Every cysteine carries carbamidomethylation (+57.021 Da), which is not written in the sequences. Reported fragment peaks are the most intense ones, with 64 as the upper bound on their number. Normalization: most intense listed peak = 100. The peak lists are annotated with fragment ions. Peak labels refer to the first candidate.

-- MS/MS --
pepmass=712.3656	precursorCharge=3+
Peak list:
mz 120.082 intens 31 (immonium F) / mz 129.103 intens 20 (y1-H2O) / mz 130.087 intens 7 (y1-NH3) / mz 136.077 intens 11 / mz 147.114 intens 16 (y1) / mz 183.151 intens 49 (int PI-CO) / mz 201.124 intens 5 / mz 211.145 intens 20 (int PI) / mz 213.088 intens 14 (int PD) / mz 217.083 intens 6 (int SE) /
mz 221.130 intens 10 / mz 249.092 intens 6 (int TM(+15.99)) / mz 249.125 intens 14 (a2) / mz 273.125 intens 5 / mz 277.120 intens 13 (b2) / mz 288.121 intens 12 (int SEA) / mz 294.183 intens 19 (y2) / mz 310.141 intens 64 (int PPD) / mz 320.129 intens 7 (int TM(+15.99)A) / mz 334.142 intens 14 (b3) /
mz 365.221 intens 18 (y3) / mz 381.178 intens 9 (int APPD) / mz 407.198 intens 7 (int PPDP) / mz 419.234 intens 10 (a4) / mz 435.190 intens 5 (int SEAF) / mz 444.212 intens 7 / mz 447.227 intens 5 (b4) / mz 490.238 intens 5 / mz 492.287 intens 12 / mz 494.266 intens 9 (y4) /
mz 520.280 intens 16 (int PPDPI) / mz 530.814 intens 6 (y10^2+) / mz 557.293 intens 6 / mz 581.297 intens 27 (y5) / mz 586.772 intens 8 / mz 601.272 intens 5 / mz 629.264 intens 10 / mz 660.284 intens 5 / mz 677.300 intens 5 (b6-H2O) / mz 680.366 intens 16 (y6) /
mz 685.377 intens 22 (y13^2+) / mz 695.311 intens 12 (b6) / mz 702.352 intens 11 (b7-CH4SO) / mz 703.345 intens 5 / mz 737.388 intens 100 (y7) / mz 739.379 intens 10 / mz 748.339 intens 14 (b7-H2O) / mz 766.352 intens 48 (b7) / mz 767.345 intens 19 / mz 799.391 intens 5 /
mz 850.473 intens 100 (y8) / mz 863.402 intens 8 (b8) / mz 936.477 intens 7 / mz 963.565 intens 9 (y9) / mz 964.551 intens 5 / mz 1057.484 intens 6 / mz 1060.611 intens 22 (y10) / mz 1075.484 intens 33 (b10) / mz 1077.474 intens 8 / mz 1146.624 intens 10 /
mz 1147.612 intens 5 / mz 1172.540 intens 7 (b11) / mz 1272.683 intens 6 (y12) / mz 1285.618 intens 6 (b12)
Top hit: FEGITM(+15.99)APPDPILGVSEAFK (confidence 0.99)
Explained intensity: 83% | Backbone bonds with an ion: 16 of 19 | Precursor neutral mass: 2134.075 Da | Residues whose order the peaks leave open: F1-E2, T5-M6, P9-D10

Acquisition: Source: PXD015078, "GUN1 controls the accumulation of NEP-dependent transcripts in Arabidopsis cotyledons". Derived from Arabidopsis thaliana. Proteins were subjected to digestion with trypsin. Measurements were performed with Q Exactive as the instrument.